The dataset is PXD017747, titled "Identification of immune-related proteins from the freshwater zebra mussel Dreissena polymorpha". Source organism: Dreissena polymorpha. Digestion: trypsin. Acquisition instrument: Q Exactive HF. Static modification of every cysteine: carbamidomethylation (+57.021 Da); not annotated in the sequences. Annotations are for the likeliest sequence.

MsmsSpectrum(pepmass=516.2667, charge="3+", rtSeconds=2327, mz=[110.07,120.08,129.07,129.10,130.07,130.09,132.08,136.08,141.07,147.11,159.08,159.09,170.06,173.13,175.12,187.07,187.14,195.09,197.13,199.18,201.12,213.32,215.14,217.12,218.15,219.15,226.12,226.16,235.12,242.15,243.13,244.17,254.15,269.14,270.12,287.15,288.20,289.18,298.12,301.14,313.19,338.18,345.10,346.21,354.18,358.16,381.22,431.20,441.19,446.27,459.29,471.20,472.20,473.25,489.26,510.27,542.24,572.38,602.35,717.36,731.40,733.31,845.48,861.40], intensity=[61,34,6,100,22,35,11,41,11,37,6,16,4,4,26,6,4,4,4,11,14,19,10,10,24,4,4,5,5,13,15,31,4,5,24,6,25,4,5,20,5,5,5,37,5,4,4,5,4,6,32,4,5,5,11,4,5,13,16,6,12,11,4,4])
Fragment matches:
y1: 147.11
y2: 218.15
y3: 289.18
y4: 346.21
y5: 459.29
y6: 572.38
y1-H2O: 129.10
y1-NH3: 130.09
y2-NH3: 201.12
b2-NH3: 298.12
b4-H2O: 471.20
b6-NH3(2+): 358.16
a2: 287.15
prec-H2O(3+): 510.27
IGA internal: 242.15
IGAA internal: 313.19
DNEI internal: 472.20
imm. W: 159.09
Peptide: QWSSKDNEIIGAAK
Est. probability: 90%
Close rivals: none found
Modifications: none | Formula: C67H107N19O23 | Calculated mass: 1545.7787 Da | Explained intensity: 40% | Observed mass: 1545.778 Da